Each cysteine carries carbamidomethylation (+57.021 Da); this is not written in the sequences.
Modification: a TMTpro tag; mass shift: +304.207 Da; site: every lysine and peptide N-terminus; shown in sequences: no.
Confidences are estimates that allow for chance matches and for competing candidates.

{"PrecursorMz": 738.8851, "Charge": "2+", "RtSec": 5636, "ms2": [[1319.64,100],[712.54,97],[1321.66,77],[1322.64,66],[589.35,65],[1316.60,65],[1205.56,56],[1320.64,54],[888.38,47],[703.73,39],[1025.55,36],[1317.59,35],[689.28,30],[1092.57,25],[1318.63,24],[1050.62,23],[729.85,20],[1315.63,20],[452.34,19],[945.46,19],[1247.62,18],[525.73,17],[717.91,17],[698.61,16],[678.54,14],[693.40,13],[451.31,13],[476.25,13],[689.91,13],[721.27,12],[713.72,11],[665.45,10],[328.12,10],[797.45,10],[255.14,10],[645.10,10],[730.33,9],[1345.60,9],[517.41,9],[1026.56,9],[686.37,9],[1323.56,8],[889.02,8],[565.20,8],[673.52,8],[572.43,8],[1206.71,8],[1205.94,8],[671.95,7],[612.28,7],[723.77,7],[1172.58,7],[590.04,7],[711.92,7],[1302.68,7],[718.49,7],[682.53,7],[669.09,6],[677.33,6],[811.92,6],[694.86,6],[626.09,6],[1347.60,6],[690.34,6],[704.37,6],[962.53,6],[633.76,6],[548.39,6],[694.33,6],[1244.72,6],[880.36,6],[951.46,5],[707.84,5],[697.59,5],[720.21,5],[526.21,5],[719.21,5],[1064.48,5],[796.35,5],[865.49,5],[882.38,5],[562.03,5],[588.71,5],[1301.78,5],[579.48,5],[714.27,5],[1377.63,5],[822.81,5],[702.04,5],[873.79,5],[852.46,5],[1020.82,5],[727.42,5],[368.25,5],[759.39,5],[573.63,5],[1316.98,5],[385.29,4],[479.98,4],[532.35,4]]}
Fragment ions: [(385.29, "y3 +LPR"), (532.35, "y4 +F"), (589.35, "y5 +G"), (718.49, "y6 +E"), (865.49, "y7 +F"), (1025.55, "y8 +C"), (452.34, "b1 +F"), (612.28, "b2 +C"), (759.39, "b3 +F"), (888.38, "b4 +E"), (945.46, "b5 +G"), (1092.57, "b6 +F"), (1205.56, "b7 +L"), (1302.68, "b8 +P"), (255.14, "y2-NH3"), (368.25, "y3-NH3"), (1064.48, "a6"), (729.85, "precursor-H2O++"), (1026.56, "y8 isotope")]
Peptide: FCFEGFLPR, 99%
Mods: only the fixed ones; Mass error: +0.0 ppm; Cleavages seen: 8 of 8; Protein match: Ribosomal RNA small subunit methyltransferase I (rsmI, A0A291Q9S1); Location: 138-146; Protein's organism: Streptomyces formicae; Residues whose order the peaks leave open: none

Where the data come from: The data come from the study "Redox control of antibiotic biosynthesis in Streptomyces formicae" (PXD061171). Sample source (organism): Streptomyces formicae. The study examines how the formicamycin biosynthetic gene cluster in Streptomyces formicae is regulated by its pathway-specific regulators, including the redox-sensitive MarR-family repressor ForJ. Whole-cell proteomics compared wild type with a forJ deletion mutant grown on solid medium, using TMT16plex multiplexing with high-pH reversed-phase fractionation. Digestion enzyme: trypsin. Instrument: Orbitrap Eclipse; fragmentation: CID. Expect fragment mass errors of up to 0.5 m/z.